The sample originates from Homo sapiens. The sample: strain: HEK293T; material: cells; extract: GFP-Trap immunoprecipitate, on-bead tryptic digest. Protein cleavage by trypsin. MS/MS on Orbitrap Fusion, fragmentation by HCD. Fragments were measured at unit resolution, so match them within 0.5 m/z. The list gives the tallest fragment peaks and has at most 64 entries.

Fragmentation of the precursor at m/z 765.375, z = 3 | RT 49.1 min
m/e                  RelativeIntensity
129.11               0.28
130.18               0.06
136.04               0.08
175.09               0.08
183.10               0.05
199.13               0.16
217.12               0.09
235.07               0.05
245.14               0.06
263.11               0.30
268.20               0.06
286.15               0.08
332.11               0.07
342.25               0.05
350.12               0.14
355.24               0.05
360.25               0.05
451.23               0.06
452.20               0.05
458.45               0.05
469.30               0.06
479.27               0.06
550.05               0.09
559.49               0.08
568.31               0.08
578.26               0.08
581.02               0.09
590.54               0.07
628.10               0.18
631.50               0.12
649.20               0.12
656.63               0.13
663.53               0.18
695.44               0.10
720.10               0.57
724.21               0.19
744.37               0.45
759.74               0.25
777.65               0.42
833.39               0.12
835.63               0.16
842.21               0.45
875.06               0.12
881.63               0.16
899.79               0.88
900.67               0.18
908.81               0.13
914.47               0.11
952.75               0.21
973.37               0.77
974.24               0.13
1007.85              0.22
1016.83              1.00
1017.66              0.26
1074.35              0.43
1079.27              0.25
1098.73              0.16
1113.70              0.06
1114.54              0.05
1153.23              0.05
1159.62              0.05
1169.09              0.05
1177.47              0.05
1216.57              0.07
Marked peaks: y5 (631.50) | y6 +L (744.37) | y8 +GL (914.47) | y10 +PS (1098.73) | y10 2+ (550.05) | y11 2+ +R (628.10) | y12 2+ +A (663.53) | y13 2+ +L (720.10) | y14 2+ +D (777.65) | y15 2+ +E (842.21) | y16 2+ +D (899.79) | y17 2+ +F (973.37) | y17 3+ (649.20) | y18 2+ +S (1016.83) | y19 2+ +D (1074.35) | b2 +M(+15.99)D (263.11) | b3 +S (350.12) | y1-H2O (129.11) | y2-NH3 (286.15) | b2-H2O (245.14) | b3-H2O (332.11) | b4-H2O (479.27) | a2 (235.07) | p-H2O 3+ (759.74)
Matches:
1) M(+15.99)DSFDEDLARPSGLLAQERK - 99%
Chemical formula: C96H156N28O35S
Calculated mass: 2293.1009 Da
Matched intensity: 64%
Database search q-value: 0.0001
From protein: Thyroid hormone receptor-associated protein 3 (THRAP3, Q9Y2W1)
Residues: 573-592
Taxon: Homo sapiens
Precursor neutral mass: 2293.103 Da